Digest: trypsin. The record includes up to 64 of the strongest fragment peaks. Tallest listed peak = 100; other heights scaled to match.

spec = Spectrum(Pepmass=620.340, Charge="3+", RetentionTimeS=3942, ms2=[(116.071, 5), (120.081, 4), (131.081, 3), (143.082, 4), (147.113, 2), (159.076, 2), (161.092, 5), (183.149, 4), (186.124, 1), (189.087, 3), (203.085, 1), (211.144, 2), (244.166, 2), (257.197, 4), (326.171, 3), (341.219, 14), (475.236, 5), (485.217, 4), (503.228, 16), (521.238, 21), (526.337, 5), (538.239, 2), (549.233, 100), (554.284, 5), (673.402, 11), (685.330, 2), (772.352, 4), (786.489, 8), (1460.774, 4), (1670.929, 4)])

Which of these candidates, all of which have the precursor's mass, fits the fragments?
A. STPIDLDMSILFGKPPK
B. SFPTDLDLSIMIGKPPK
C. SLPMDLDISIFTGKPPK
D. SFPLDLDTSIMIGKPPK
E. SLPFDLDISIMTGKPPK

Pick A, STPIDLDMSILFGKPPK.

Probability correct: 99%
What each peak is: imm. F at 120.081, y1 at 147.113, a2 at 161.092, b2 at 189.087, y2 at 244.166, int PID at 326.171, y3 at 341.219, y5 at 526.337, int PIDLD at 554.284, y6 at 673.402, y7 at 786.489, y13 at 1460.774, y15 at 1670.929